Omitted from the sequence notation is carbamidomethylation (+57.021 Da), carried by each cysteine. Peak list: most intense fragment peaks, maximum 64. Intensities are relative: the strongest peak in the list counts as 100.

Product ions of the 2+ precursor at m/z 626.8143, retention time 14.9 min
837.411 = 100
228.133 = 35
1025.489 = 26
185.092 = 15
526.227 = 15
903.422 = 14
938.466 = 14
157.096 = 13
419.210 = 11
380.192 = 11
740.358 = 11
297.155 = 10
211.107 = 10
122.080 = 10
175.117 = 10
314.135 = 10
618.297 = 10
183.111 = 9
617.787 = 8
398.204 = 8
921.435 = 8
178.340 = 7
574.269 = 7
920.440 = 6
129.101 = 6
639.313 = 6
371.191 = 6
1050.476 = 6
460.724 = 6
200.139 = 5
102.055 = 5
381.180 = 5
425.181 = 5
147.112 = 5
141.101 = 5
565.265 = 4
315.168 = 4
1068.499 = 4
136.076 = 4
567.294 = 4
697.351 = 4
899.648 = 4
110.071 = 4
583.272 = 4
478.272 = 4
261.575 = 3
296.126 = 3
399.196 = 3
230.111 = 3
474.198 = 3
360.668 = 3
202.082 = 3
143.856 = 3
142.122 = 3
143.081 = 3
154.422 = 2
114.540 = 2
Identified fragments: 837.41 = y7; 228.13 = b2; 1025.49 = y9; 526.23 = y4; 938.47 = y8; 419.21 = y7^2+; 740.36 = y6; 297.16 = b3-18; 211.11 = b2-17; 175.12 = y1; 618.30 = prec-17^2+; 398.20 = b4-18; 921.44 = y8-17; 920.44 = y8-18; 639.31 = y5; 460.72 = y8-18^2+; 200.14 = a2; 425.18 = y3; 315.17 = b3; 202.08 = NS internal
First choice: LNSTPTITSM(diox)R (0.90)
Elemental formula: C50H89N15O20S
Matched intensity: 59%
Backbone bonds with an ion: 8 of 10
Source protein: Cilia- and flagella-associated protein 276 (CFAP276, Q5T5A4)
Species: Homo sapiens
Order not shown by the fragments: L1-N2, S9-M10

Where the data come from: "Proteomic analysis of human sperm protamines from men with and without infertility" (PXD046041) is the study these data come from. Material from Homo sapiens was analysed. Sample details: material: sperm; extract: acid-extracted protamines, gel bands of protamine 1 and 2. Proteins were digested with trypsin. Spectra from Orbitrap Fusion Lumos.